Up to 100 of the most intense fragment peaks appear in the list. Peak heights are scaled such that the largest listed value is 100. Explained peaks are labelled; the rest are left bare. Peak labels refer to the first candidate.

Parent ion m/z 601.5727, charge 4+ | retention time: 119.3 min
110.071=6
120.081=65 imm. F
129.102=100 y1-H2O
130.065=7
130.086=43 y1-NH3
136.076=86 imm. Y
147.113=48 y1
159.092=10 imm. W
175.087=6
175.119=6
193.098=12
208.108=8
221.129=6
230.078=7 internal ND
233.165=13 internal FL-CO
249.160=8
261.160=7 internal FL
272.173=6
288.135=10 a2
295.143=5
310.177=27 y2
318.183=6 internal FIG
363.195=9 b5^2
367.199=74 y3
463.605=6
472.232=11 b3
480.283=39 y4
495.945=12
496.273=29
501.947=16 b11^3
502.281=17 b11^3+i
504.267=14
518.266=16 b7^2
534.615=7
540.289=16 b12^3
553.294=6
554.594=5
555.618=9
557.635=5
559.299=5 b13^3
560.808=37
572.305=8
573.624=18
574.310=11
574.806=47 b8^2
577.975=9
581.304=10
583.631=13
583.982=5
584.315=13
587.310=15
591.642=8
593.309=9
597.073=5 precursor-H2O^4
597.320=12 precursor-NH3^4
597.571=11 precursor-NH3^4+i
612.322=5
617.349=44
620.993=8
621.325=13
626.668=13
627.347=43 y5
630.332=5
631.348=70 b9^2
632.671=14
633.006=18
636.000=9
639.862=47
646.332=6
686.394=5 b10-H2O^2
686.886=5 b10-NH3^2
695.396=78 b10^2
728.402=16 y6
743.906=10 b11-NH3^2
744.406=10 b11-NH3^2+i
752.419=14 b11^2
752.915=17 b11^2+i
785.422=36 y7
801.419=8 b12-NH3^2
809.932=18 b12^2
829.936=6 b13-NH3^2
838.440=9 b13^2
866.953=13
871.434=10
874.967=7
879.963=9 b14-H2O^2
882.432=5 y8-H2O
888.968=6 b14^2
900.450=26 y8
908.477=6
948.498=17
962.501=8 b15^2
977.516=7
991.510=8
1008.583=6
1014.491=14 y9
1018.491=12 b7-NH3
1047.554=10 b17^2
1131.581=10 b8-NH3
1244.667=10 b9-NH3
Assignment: [Formyl]-TWRPRYFLLKNDGTFIGYK
Match confidence: 0.40
Other contenders: T[Formyl]WRPRYFLLKNDGTFIGYK [0.20]
Neutral mass: 2402.262 Da

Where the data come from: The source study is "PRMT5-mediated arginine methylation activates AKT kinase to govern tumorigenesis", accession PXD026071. The sample was prepared from Homo sapiens. The study asks whether arginine methylation directly regulates AKT kinase activity and identifies PRMT5-mediated symmetric dimethylation of AKT1 at R391. For mass spectrometry, HA-AKT1 was expressed in HEK293T cells, immunoprecipitated, gel-purified and digested to map the methylation site. HA-AKT1 immunoprecipitated from transfected HEK293T cells, SDS-PAGE band excised, trypsin digested; EASY nLC 1200, C18 50 cm column, 180 min gradient; Orbitrap Fusion Lumos DDA with HCD; MaxQuant search. Experimental condition: strain: HEK293T; material: cells; genotype: HA-AKT1 overexpression; time: 48 h post transfection; extract: HA immunoprecipitation, AKT1 gel band. Proteins were cut into peptides with trypsin. Tandem mass spectra were obtained on Orbitrap Fusion Lumos by means of HCD fragmentation.